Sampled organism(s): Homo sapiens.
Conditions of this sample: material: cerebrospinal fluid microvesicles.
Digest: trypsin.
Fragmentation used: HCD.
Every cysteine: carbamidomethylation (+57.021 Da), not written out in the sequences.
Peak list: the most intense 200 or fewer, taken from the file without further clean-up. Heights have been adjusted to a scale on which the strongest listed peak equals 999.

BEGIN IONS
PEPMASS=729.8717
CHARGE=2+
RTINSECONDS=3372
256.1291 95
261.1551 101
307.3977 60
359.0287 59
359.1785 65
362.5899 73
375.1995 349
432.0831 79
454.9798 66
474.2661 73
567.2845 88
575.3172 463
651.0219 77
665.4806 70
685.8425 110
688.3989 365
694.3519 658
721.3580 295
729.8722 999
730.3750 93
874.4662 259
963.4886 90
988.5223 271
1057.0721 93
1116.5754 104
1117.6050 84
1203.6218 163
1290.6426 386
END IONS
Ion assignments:
261.1551: y3
375.1995: y4
474.2661: y5
575.3172: y6
688.3989: y7
874.4662: y8
988.5223: y9
1116.5754: y10
1203.6218: y11
1290.6426: y12
694.3519: y13²⁺
256.1291: b3
685.8425: y13-NH3²⁺
721.3580: prec-NH3²⁺
729.8722: prec²⁺
730.3750: prec²⁺ iso1
Call: APSSQNWLTVNGGK
Probability correct: 99%
Other possibilities: n/a
Modifications: none
Chemical formula: C63H99N19O21
Intensity explained: 84%
Cleavages seen: 11 of 13
Source protein: Reelin (RELN, P78509)
Location: 2525-2538
Taxon: Homo sapiens
Observed mass: 1457.729 Da
Stretches of unproven order: G12-K14